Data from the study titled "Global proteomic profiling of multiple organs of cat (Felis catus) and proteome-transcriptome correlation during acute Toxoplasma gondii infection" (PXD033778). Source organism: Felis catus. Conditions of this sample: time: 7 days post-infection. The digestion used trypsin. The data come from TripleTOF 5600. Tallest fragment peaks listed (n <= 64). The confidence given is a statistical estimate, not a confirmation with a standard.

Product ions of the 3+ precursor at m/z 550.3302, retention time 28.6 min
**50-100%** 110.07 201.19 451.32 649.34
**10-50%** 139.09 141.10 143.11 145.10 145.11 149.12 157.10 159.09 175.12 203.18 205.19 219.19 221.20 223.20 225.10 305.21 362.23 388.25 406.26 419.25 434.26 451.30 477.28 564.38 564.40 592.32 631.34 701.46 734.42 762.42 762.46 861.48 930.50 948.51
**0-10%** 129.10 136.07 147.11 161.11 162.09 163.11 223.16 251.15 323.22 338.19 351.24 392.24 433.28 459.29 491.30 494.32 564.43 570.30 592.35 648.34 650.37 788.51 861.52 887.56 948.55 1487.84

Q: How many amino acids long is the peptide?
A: The peptide has 10 residues.

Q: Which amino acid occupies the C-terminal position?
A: Lysine, written K.

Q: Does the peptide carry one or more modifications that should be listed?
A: Yes, this peptide has an iTRAQ 8-plex tag on the N-terminus and an iTRAQ 8-plex tag on K10.

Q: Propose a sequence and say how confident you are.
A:
1. (itraq8)-TADGIVSHLK(itraq8) | 99%

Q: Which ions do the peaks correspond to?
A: 451.32 = y(1) +K(itraq8), 564.40 = y(2) +L, 701.46 = y(3) +H, 351.24 = y(3)^2, 887.56 = y(5) +VS, 406.26 = b(1) +(itraq8)-T, 592.32 = b(3) +AD, 649.34 = b(4) +G, 762.42 = b(5) +I, 861.48 = b(6) +V, 948.51 = b(7) +S, 459.29 = b(2)-18, 631.34 = b(4)-18, 930.50 = b(7)-18, 225.10 = internal-SH, 110.07 = H immonium, 305.21 = cleaved tag

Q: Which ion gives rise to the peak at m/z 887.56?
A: Peak at m/z 887.56, assigned y(5): the last 5 residues (VSHLK), charge 1+.

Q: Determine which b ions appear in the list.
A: b1, b3, b4, b5, b6 and b7.

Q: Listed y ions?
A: y1, y2, y3 and y5.